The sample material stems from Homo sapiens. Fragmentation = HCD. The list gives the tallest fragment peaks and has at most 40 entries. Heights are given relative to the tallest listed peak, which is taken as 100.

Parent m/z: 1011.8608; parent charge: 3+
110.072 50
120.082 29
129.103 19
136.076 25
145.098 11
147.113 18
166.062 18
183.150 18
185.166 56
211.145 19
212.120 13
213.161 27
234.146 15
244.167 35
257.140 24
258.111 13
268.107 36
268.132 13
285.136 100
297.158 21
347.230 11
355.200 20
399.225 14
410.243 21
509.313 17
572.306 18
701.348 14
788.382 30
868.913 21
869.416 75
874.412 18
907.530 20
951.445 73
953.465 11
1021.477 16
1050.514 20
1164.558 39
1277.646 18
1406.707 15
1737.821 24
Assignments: 147.113 is y_1; 244.167 is y_2; 572.306 is y_5; 701.348 is y_6; 788.382 is y_7; 951.445 is y_8; 1050.514 is y_9; 1164.558 is y_10; 1277.646 is y_11; 399.225 is b_4; 907.530 is b_9; 129.103 is y_1-H2O; 355.200 is y_3-H2O; 268.132 is b_3-H2O; 297.158 is int PAQ; 410.243 is int LPAQ; 509.313 is int PAQLV; 136.076 is Y immonium
Proposed peptide: TSPLPAQLVYTTNIQELNVYSEAQEPK
Confidence: 90%
Mods: none; Molecular formula: C135H213N33O46; Precursor error: +8.7 ppm; Protein match: Leupaxin (LPXN, O60711); Protein positions: 53-79; Protein's organism: Homo sapiens; Precursor neutral mass: 3032.561 Da; Stretches of unproven order: T1-L4, P5-V9, Y10-E16, A23-E25